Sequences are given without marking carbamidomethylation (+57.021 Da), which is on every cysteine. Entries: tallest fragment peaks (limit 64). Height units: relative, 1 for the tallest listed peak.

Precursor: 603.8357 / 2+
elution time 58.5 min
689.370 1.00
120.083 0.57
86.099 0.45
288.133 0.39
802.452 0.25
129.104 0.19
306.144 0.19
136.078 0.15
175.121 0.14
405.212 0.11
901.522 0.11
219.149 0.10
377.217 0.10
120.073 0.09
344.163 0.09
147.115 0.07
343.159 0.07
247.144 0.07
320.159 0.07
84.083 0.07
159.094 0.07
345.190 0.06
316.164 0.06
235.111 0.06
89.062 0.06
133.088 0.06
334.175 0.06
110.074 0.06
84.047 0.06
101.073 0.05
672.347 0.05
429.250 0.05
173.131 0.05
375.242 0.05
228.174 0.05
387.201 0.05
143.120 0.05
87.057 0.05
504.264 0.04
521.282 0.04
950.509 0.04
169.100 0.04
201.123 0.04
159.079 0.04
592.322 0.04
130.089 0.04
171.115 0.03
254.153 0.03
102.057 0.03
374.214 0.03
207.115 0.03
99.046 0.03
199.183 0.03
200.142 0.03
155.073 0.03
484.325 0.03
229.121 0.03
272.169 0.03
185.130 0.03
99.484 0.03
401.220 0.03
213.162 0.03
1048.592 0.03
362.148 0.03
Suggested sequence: ASFVLPAFAQR - high, 99%
Molecular formula: C57H87N15O14 | Calculated mass: 1205.6557 Da | Explained intensity: 65% | Bond coverage: 8 of 10 | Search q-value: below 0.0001 | Protein match: Spermine/spermidine synthase (PHATRDRAFT_55177, B7GDS3) | Taxon: Phaeodactylum tricornutum | Measured neutral mass: 1205.657 Da | Order taken from the database: A1-S2, A9-Q10
Peak identities:
L/I immonium	86.10
F immonium	120.08
b2	159.08
y1	175.12
internal FV-CO	219.15
internal FV	247.14
b3-H2O	288.13
b3	306.14
internal PAF	316.16
internal SFV	334.18
y6 2+	345.19
y3	374.21
a4	377.22
b4-H2O	387.20
b4	405.21
internal LPAF	429.25
y4	521.28
y5	592.32
y6-NH3	672.35
y6	689.37
y7	802.45
y8	901.52
y9	1048.59

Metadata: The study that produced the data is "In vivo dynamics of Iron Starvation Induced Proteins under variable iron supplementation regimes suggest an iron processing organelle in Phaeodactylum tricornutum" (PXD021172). The sample was taken from Phaeodactylum tricornutum. Sample conditions: material: cells. The digestion used trypsin. Analysis was carried out on Q Exactive Plus.